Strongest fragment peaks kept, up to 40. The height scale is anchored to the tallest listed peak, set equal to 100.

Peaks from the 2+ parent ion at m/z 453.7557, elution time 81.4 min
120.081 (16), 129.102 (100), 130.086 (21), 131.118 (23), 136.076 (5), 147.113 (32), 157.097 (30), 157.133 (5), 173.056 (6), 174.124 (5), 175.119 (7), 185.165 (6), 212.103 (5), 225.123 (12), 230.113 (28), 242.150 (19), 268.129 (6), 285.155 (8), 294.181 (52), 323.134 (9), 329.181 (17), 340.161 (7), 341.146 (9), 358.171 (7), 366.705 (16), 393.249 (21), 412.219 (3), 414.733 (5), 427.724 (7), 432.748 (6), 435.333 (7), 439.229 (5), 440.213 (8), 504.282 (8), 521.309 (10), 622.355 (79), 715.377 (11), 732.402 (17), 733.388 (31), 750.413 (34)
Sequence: [+43.0058]-LQTQVFK
Match confidence: 0.85
Other possibilities: n/a
Chemical formula: C41H67N11O12 | Precursor error: -0.2 ppm | Explained intensity: 78% | Bonds covered: 6 of 6 | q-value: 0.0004 | Protein: Small ribosomal subunit protein uS4 (RPS9, P46781) | Protein's organism: Homo sapiens
Peak assignments: [(120.081, "imm. F"), (129.102, "a1"), (130.086, "y1-NH3"), (147.113, "y1"), (157.097, "b1"), (212.103, "int QT-H2O"), (230.113, "int QT"), (268.129, "b2-NH3"), (285.155, "b2"), (294.181, "y2"), (329.181, "int TQV"), (340.161, "int QTQ-H2O"), (358.171, "int QTQ"), (366.705, "y6-H2O²⁺"), (393.249, "y3"), (504.282, "y4-NH3"), (521.309, "y4"), (622.355, "y5"), (732.402, "y6-H2O"), (733.388, "y6-NH3"), (750.413, "y6")]

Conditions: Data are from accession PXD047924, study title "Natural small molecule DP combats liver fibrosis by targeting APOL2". Sample origin: Homo sapiens. Peptides were generated by digestion with trypsin. Acquisition details: instrument Q Exactive, fragmentation HCD.